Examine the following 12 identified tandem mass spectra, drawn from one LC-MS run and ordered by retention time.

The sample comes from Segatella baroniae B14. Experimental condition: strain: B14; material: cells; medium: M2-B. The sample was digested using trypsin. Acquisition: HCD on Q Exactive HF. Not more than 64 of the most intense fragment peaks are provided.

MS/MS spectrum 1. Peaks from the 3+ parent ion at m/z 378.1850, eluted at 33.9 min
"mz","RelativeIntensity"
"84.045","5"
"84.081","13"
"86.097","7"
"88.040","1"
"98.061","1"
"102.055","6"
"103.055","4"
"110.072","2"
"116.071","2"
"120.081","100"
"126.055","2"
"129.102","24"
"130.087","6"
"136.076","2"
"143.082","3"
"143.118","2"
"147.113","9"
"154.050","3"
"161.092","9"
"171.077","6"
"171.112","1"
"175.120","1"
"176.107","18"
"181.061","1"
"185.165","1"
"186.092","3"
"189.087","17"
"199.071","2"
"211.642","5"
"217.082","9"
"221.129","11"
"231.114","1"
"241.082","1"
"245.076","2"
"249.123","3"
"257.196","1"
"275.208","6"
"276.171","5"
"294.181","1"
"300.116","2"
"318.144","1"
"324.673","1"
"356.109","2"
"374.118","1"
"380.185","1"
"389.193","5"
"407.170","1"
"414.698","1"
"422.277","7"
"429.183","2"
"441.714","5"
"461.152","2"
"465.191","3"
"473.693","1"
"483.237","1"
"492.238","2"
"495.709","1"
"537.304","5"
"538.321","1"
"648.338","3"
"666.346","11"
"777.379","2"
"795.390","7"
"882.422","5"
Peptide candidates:
  FTSEEDFKK via the M+2 peak (0.99)
Fragment ions: 120.08 (Imm-F) | 129.10 (y1-H2O) | 189.09 (int. TS) | 84.08 (Imm-K-NH3) | 221.13 (a2) | 666.35 (y5) | 147.11 (y1) | 161.09 (int. TS-CO) | 217.08 (int. SE) | 795.39 (y6) | 422.28 (y3) | 171.08 (int. TS-H2O) | 130.09 (y1-NH3) | 275.21 (y2) | 102.06 (Imm-E) | 389.19 (y6-H2O 2+) | 441.71 (y7 2+) | 276.17 (int. FK) | 537.30 (y4) | 84.05 (Imm-E-H2O) | 211.64 (y3 2+) | 882.42 (y7) | 648.34 (y5-H2O) | 249.12 (b2) | 777.38 (y6-H2O) | 492.24 (y8 2+) | 199.07 (int. SE-H2O) | 356.11 (int. EED-H2O) | 461.15 (int. SEED) | 245.08 (int. ED) | 257.20 (y2-H2O) | 324.67 (y5-H2O 2+) | 483.24 (y8-H2O 2+) | 374.12 (int. EED) | 318.14 (b3-H2O) | 88.04 (Imm-D) | 231.11 (b2-H2O)

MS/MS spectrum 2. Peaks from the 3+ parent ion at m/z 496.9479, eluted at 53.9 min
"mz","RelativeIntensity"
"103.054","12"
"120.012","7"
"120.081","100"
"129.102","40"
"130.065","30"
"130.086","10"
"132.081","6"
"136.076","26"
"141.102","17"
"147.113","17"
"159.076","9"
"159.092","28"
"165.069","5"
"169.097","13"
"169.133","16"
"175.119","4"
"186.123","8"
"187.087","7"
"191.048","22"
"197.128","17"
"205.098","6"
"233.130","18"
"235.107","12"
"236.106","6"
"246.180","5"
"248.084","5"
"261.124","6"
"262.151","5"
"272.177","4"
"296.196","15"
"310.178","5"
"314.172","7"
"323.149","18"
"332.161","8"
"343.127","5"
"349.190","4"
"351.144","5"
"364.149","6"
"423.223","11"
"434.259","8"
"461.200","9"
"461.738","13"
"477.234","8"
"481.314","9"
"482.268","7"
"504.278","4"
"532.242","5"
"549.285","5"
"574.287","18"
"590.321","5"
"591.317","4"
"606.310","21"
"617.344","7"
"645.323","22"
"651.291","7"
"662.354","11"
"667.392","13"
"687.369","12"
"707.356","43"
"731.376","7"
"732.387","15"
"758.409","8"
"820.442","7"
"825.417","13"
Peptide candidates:
  GKPVVWITGDSTVK via the M+2 peak (0.99)
Fragment ions: 707.36 (y7) | 129.10 (y1-H2O) | 159.09 (Imm-W) | 606.31 (y6) | 147.11 (y1) | 296.20 (int. PVV) | 169.10 (b2-NH3) | 667.39 (b6) | 662.35 (b13-NH3 2+) | 130.09 (y1-NH3) | 481.31 (b5) | 434.26 (y4) | 186.12 (b2) | 820.44 (y8) | 549.29 (y5) | 246.18 (y2)

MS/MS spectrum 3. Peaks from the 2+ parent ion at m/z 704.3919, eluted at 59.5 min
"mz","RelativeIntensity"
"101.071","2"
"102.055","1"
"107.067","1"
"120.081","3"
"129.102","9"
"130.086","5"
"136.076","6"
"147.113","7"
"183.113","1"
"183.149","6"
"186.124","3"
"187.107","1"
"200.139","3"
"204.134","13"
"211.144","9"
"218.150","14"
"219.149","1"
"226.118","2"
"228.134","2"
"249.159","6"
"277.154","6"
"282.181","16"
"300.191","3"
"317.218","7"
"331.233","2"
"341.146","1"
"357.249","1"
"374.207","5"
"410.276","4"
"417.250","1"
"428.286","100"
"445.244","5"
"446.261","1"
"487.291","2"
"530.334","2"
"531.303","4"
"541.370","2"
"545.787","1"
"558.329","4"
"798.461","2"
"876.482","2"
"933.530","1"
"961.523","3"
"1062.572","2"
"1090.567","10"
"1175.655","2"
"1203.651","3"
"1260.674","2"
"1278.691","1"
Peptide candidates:
  GAVFRPGLYELGK via the M+1 peak (0.99)
Fragment ions: 204.13 (y2) | 1090.57 (b10) | 129.10 (y1-H2O) | 147.11 (y1) | 317.22 (y3) | 136.08 (Imm-Y) | 130.09 (y1-NH3) | 531.30 (b5) | 200.14 (a3) | 186.12 (y2-H2O) | 1203.65 (b11) | 120.08 (Imm-F) | 961.52 (b9) | 300.19 (y3-NH3) | 1062.57 (a10) | 798.46 (b8) | 1260.67 (b12) | 1175.66 (a11) | 228.13 (b3) | 101.07 (a2) | 876.48 (y8) | 446.26 (y4) | 102.06 (Imm-E) | 545.79 (b10 2+) | 187.11 (y2-NH3) | 933.53 (a9)

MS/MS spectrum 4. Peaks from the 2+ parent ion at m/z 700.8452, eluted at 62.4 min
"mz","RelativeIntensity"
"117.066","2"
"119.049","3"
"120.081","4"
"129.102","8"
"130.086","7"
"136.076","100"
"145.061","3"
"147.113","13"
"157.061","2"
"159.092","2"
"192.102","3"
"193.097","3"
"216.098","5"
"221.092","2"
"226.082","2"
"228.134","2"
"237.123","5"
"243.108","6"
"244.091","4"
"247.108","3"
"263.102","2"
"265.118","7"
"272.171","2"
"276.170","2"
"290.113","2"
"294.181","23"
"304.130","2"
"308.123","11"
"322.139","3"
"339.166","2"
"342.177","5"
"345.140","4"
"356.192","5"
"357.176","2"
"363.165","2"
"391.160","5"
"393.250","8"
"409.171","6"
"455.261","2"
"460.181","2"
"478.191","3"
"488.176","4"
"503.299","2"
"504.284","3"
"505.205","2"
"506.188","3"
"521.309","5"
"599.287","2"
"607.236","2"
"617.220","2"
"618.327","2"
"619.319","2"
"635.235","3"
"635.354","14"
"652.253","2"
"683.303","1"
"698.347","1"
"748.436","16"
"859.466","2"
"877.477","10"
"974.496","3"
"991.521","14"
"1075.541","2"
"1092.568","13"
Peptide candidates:
  SGYTNELNQVFK via the M+1 peak (0.99)
Fragment ions: 136.08 (Imm-Y) | 294.18 (y2) | 748.44 (y6) | 991.52 (y8) | 635.35 (y5) | 147.11 (y1) | 1092.57 (y9) | 308.12 (b3) | 877.48 (y7) | 393.25 (y3) | 129.10 (y1-H2O) | 265.12 (int. YT) | 130.09 (y1-NH3) | 243.11 (int. NQ) | 409.17 (b4) | 237.12 (int. YT-CO) | 356.19 (int. LNQ) | 391.16 (b4-H2O) | 521.31 (y4) | 216.10 (int. TN) | 342.18 (int. NQV) | 345.14 (int. TNE) | 244.09 (int. NE) | 120.08 (Imm-F) | 635.24 (b6-NH3) | 506.19 (b5-NH3) | 193.10 (int. GY-CO) | 145.06 (b2) | 504.28 (y4-NH3) | 247.11 (int. YT-H2O) | 322.14 (int. GYT) | 974.50 (y8-NH3) | 276.17 (y2-H2O) | 357.18 (int. NEL) | 1075.54 (y9-NH3) | 618.33 (y5-NH3) | 455.26 (int. LNQV) | 619.32 (y10-H2O 2+) | 304.13 (int. GYT-H2O) | 226.08 (int. NE-H2O) | 652.25 (b6) | 859.47 (y7-H2O) | 117.07 (a2) | 228.13 (int. LN) | 339.17 (int. NEL-H2O) | 290.11 (b3-H2O) | 503.30 (y4-H2O) | 221.09 (int. GY) | 505.21 (b5-H2O)

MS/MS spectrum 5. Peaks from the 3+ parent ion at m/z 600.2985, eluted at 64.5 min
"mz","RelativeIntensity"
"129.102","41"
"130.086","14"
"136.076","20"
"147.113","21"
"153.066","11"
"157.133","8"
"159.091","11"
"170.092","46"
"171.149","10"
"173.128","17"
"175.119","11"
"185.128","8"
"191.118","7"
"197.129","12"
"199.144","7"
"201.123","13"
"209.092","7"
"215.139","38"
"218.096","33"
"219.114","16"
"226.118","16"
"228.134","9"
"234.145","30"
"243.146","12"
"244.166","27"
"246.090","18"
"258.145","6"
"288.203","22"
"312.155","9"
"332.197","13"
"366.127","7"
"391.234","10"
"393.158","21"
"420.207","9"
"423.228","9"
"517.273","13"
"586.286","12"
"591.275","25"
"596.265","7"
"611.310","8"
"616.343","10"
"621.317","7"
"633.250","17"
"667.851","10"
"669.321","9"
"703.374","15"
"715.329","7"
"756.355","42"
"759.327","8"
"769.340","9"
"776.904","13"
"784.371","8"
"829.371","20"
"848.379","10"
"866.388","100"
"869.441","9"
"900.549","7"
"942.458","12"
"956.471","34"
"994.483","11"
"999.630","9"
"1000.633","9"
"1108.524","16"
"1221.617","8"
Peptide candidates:
  NMFALLNKPGYEADSK via the M+1 peak (0.99)
Fragment ions: 866.39 (y8) | 129.10 (y1-H2O) | 218.10 (a2) | 234.15 (y2) | 147.11 (y1) | 393.16 (b3) | 136.08 (Imm-Y) | 246.09 (b2) | 633.25 (int. PGYEAD) | 1108.52 (y10) | 703.37 (y13 2+) | 130.09 (y1-NH3) | 332.20 (int. FAL) | 776.90 (y14 2+) | 994.48 (y9) | 667.85 (y12 2+) | 848.38 (y8-H2O) | 420.21 (y4) | 769.34 (y7) | 1221.62 (y11) | 611.31 (y11 2+)

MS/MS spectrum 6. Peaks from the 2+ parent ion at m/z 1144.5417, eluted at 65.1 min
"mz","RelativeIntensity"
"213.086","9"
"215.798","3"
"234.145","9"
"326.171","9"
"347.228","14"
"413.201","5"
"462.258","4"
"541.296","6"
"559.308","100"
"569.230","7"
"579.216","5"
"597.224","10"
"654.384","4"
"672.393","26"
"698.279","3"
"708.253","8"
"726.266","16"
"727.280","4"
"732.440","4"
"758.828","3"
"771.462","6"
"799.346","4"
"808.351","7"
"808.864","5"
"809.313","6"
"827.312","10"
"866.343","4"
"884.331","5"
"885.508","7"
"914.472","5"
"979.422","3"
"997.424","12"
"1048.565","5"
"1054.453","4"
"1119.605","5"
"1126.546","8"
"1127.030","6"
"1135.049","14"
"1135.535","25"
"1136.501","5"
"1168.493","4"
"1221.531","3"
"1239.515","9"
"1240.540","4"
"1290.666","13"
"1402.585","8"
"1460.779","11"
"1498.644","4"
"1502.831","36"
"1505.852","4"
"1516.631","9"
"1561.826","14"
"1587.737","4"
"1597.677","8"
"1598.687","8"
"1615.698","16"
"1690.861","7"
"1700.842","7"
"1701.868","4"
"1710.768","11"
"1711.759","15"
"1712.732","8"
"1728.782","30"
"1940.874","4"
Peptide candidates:
  ESENHETGLGNAYNVLPDLSK via the M+1 peak (0.99)
Fragment ions: 559.31 (y5) | 1728.78 (b16) | 672.39 (y6) | 1135.54 (prec-NH3 2+) | 1615.70 (b15) | 726.27 (b6) | 1711.76 (b16-NH3) | 1561.83 (y15) | 1135.05 (prec-H2O 2+) | 347.23 (y3) | 1290.67 (y12) | 997.42 (b9) | 1460.78 (y14) | 1710.77 (b16-H2O) | 827.31 (b7) | 597.22 (b5) | 234.15 (y2) | 1516.63 (b14) | 1239.52 (b12) | 213.09 (int. PD) | 326.17 (int. LPD) | 1598.69 (b15-NH3) | 1402.59 (b13) | 1597.68 (b15-H2O) | 708.25 (b6-H2O) | 885.51 (y8) | 569.23 (a5) | 1690.86 (y16) | 808.35 (b15 2+) | 541.30 (y5-H2O) | 809.31 (b7-H2O) | 771.46 (y7) | 413.20 (int. PDLS) | 1048.57 (y9) | 884.33 (b8) | 1119.61 (y10) | 579.22 (b5-H2O) | 914.47 (y17 2+) | 1168.49 (b11) | 799.35 (b15-H2O 2+) | 1498.64 (b14-H2O) | 1054.45 (b10) | 1940.87 (b18) | 462.26 (y4) | 654.38 (y6-H2O) | 698.28 (a6) | 758.83 (b14 2+) | 1221.53 (b12-H2O) | 979.42 (b9-H2O)

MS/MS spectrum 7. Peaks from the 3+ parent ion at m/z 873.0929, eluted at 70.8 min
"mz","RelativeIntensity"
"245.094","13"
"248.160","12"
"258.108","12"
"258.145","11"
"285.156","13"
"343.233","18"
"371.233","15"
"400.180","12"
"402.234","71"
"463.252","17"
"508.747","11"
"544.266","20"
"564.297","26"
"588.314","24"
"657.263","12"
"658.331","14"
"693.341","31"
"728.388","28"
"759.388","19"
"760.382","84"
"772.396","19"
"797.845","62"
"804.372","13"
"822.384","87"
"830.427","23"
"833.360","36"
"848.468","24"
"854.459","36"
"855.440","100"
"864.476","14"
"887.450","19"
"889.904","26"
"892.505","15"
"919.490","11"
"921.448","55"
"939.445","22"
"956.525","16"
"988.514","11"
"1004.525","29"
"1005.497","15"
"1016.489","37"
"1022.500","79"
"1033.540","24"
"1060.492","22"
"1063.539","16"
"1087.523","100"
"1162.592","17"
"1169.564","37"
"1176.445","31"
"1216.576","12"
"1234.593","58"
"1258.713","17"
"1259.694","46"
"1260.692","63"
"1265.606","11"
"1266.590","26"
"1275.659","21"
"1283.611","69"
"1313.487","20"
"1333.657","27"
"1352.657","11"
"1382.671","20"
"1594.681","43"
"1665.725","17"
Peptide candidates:
  KTLEDATAGEAFVNFTVEETNTTK via the M+1 peak (0.99)
Fragment ions: 1087.52 (b11) | 822.38 (y7) | 1022.50 (y9) | 1283.61 (y11) | 1234.59 (b12) | 921.45 (y8) | 1169.56 (y10) | 1016.49 (b10) | 693.34 (y6) | 1333.66 (b13) | 564.30 (y5) | 1266.59 (y11-NH3) | 830.43 (b8) | 544.27 (b11 2+) | 1382.67 (y12) | 887.45 (b9) | 759.39 (b7) | 343.23 (b3) | 463.25 (y4) | 804.37 (y7-H2O) | 258.11 (int. AGE) | 1216.58 (b12-H2O) | 248.16 (y2) | 508.75 (b10 2+) | 1265.61 (y11-H2O)

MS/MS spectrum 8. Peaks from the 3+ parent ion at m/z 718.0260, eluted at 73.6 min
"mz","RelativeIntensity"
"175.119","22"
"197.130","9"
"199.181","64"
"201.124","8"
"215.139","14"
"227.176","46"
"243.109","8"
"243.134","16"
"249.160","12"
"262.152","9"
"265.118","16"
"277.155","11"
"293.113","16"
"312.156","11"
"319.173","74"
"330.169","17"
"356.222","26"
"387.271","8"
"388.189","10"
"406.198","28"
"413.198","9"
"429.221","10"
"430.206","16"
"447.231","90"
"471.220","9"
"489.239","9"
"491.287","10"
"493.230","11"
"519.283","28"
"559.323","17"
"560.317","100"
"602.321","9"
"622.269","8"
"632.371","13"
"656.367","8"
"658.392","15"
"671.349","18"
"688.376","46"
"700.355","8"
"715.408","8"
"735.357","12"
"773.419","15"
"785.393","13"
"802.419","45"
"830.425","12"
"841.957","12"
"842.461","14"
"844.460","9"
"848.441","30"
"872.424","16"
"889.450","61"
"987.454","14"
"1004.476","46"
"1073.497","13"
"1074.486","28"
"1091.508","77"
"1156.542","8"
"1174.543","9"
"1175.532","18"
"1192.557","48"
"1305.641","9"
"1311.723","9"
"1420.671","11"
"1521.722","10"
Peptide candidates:
  EMGIGIYPTGGETADVGDLVR via the M+2 peak (0.90)
Fragment ions: 175.12 (y1) | 559.32 (y5) | 773.42 (y7) | 658.39 (y6) | 844.46 (y8) | 387.27 (y3)

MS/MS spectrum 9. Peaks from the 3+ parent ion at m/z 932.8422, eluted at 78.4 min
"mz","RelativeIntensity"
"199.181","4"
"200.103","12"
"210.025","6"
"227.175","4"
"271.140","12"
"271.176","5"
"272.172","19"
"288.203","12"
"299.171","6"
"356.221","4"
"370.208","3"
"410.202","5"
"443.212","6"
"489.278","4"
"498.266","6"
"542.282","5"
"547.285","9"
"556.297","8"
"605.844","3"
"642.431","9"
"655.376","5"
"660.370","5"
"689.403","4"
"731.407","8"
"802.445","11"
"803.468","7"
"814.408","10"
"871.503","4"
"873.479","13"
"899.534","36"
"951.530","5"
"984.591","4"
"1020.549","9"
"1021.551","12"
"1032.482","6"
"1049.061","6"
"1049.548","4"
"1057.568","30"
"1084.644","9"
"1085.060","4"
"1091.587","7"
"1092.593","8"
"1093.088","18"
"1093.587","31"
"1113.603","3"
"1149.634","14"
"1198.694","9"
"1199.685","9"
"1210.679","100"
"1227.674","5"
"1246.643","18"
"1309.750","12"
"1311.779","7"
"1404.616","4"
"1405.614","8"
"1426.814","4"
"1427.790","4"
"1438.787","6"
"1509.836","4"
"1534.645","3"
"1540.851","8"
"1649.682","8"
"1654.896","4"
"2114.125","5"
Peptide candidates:
  AQAAGVIAPDFTLNDINGKPLSLSNLR via the M+1 peak (0.99)
Fragment ions: 899.53 (y8) | 1093.59 (y20 2+ 13C) | 1057.57 (y19 2+) | 1093.09 (y20 2+) | 1149.63 (y21 2+) | 288.20 (y2) | 200.10 (b2) | 271.14 (b3) | 1198.69 (y11) | 1084.64 (y10) | 1540.85 (y14) | 1311.78 (y12) | 1049.06 (y19-NH3 2+) | 299.17 (int. AAGV) | 498.27 (b6) | 271.18 (y2-NH3) | 951.53 (y17 2+) | 1227.67 (y23 2+) | 2114.13 (y19) | 1426.81 (y13) | 689.40 (y6) | 489.28 (y4)

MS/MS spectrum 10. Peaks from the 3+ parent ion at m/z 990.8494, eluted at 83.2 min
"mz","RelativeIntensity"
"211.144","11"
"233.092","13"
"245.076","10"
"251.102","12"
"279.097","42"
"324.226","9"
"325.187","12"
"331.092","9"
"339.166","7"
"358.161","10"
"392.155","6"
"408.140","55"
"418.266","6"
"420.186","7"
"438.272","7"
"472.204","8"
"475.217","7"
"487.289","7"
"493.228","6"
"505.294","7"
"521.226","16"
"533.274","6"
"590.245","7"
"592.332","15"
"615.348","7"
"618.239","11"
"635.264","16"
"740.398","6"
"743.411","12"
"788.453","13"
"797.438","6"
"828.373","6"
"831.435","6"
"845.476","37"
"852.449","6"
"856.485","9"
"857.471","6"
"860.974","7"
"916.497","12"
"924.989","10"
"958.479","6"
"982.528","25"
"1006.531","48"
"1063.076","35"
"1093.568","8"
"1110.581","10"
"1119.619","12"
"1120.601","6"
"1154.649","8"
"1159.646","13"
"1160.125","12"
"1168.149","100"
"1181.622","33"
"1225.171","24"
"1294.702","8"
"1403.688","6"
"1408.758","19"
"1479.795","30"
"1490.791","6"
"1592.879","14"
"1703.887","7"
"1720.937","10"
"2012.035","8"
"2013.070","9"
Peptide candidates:
  YDELNPIIYQQIANIAQHGPVSSSLAK via the M+1 peak (0.99)
Fragment ions: 1168.15 (y22 2+) | 408.14 (b3) | 1006.53 (y19 2+) | 279.10 (b2) | 845.48 (y9) | 1063.08 (y20 2+) | 1181.62 (y12) | 1479.80 (y15) | 982.53 (y10) | 1225.17 (y23 2+) | 1408.76 (y14) | 521.23 (b4) | 635.26 (b5) | 592.33 (y6) | 1592.88 (y16) | 1159.65 (y22-NH3 2+) | 788.45 (y8) | 916.50 (y18-NH3 2+) | 743.41 (int. PIIYQQ) | 325.19 (int. LNP) | 1119.62 (y21 2+) | 251.10 (a2) | 211.14 (int. PI) | 618.24 (b5-NH3) | 1720.94 (y17) | 358.16 (int. DEL) | 245.08 (int. DE) | 924.99 (y18 2+) | 1110.58 (y11) | 324.23 (int. PII) | 2012.04 (y19) | 1294.70 (y13) | 472.20 (int. DELN) | 1093.57 (y11-NH3) | 860.97 (y17 2+) | 420.19 (int. YQQ) | 505.29 (y5) | 438.27 (int. LNPI) | 487.29 (y5-H2O) | 615.35 (int. PIIYQ) | 1703.89 (y17-NH3) | 1403.69 (b26-NH3 2+) | 533.27 (int. IYQQ) | 828.37 (b7-NH3) | 852.45 (y17-NH3 2+) | 958.48 (b8) | 493.23 (a4) | 418.27 (y4) | 740.40 (y15 2+)

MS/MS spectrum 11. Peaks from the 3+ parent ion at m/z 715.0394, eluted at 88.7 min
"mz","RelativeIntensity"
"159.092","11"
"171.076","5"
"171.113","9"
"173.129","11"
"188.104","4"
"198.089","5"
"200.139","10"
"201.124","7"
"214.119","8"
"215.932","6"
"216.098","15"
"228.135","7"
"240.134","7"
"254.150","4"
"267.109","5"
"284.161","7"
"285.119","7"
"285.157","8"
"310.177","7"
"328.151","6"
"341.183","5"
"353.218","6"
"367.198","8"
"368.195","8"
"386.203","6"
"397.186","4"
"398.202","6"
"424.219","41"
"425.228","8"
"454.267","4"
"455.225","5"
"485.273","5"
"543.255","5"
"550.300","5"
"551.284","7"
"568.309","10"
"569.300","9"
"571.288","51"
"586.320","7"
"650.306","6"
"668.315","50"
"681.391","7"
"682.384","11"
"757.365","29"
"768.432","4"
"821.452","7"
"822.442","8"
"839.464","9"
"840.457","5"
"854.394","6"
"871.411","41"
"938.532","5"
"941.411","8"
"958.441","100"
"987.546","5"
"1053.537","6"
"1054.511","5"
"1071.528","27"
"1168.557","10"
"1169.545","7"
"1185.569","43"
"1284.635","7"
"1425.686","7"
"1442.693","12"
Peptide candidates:
  GLNTSLLGTVNLSNWFGGYK via the M+2 peak (0.99)
Fragment ions: 958.44 (y8) | 571.29 (y5) | 1185.57 (y10) | 871.41 (y7) | 424.22 (y4) | 757.37 (y6) | 1071.53 (y9) | 216.10 (int. NT) | 1442.69 (y13) | 159.09 (Imm-W) | 682.38 (b7-NH3) | 173.13 (int. SL-CO) | 568.31 (b6-H2O) | 200.14 (int. LN-CO) | 171.11 (b2) | 839.46 (b9-H2O) | 941.41 (y8-NH3) | 367.20 (y3) | 285.16 (b3) | 368.20 (b4-H2O) | 214.12 (int. VN) | 681.39 (b7-H2O) | 586.32 (b6) | 310.18 (y2) | 1284.64 (y11) | 1425.69 (y13-NH3) | 228.14 (int. LN) | 201.12 (int. SL) | 386.20 (b4) | 455.23 (b5-H2O) | 938.53 (b10-H2O) | 198.09 (int. NT-H2O) | 188.10 (int. NT-CO)

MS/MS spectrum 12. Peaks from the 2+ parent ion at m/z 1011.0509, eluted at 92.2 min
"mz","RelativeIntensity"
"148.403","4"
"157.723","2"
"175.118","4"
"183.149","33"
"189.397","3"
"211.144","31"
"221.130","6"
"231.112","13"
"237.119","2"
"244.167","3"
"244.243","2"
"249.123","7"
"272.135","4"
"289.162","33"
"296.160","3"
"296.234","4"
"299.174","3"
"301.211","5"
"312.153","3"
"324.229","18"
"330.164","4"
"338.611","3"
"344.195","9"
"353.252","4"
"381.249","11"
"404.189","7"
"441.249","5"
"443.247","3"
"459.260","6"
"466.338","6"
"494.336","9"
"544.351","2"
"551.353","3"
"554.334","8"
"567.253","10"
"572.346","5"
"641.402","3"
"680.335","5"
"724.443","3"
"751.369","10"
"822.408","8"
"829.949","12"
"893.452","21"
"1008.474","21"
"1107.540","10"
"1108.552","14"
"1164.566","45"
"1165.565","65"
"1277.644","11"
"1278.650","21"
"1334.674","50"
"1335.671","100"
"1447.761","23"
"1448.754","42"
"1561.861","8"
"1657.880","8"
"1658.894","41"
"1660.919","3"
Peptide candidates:
  FTLPIIGLGVDAAALYDNR via the M+2 peak (0.99)
Fragment ions: 1335.67 (y13 13C) | 1165.57 (y11 13C) | 1334.67 (y13) | 1164.57 (y11) | 1448.75 (y14 13C) | 1658.89 (y16 13C) | 183.15 (int. LP-CO) | 289.16 (y2) | 211.14 (int. LP) | 1447.76 (y14) | 1008.47 (y9) | 1278.65 (y12 13C) | 893.45 (y8) | 324.23 (int. LPI) | 1108.55 (y10 13C) | 231.11 (b2-H2O) | 381.25 (int. PIIG) | 1277.64 (y12) | 567.25 (y4) | 751.37 (y6) | 1107.54 (y10) | 344.20 (b3-H2O) | 494.34 (int. PIIGL) | 554.33 (b5-H2O) | 1657.88 (y16) | 822.41 (y7) | 404.19 (y3) | 249.12 (b2) | 459.26 (b4) | 221.13 (a2) | 572.35 (b5) | 441.25 (b4-H2O) | 680.34 (y5) | 272.14 (y2-NH3) | 175.12 (y1) | 551.35 (int. PIIGLG) | 724.44 (b7-H2O) | 544.35 (a5)